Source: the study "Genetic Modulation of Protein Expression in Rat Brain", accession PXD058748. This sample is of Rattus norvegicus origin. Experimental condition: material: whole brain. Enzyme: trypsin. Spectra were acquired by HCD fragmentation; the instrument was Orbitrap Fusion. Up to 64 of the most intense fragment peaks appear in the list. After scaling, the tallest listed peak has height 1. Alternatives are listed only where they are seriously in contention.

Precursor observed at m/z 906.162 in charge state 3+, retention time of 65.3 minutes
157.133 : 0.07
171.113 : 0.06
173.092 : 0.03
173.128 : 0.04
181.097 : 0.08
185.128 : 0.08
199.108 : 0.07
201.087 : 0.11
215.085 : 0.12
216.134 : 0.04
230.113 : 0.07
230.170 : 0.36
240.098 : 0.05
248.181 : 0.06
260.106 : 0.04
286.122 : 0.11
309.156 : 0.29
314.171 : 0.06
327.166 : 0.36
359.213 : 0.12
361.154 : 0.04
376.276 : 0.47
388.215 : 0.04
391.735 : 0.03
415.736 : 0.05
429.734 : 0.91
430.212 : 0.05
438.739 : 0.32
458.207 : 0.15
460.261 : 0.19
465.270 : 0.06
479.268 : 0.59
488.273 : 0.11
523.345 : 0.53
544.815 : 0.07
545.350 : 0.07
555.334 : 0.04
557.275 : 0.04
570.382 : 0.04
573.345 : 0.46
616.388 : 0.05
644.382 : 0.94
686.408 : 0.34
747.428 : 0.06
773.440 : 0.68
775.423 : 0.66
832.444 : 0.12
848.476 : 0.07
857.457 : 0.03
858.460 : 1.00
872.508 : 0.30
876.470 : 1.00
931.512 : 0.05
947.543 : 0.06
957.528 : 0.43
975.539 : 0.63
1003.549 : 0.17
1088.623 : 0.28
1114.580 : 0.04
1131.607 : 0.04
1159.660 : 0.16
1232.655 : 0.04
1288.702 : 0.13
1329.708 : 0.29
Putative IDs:
1) [TMT6plex]-ETLAMTVLAEVPTQMVSYFK[TMT6plex] | confident, 99%
Modified residues: a TMT 6/10/11-plex tag on the N-terminus and a TMT 6/10/11-plex tag on K20; Molecular formula: C118[13C]8H204N24[15N]2O35S2; Monoisotopic mass: 2715.4633 Da; Share of listed intensity explained: 79%; Cleavages seen: 19 of 19; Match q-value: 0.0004; Neutral mass: 2715.464 Da
Marked peaks: 858.460 (b6-H2O), 876.470 (b6), 644.382 (b4), 773.440 (y4), 775.423 (b5), 975.539 (b7), 523.345 (y2), 376.276 (y1), 573.345 (b3), 957.528 (b7-H2O), 327.166 (internal PTQ), 230.170 (tag ion), 686.408 (y3), 872.508 (y5), 1329.708 (y9), 309.156 (internal PTQ-H2O), 1088.623 (b8), 460.261 (b2), 1003.549 (y6), 1159.660 (b9), 458.207 (internal PTQM), 1288.702 (b10), 359.213 (b1), 201.087 (internal AE), 185.128 (internal LA), 181.097 (internal PT-H2O), 545.350 (a3), 157.133 (internal LA-CO), 199.108 (internal PT), 230.113 (internal TQ), 848.476 (a6), 171.113 (internal PT-CO), 947.543 (a7), 314.171 (internal LAE), 747.428 (a5), 616.388 (a4), 1232.655 (y8), 557.275 (internal PTQMV), 361.154 (internal TQM), 260.106 (internal QM), 1131.607 (y7), 1114.580 (y7-NH3), 555.334 (b3-H2O), 173.092 (internal AE-CO)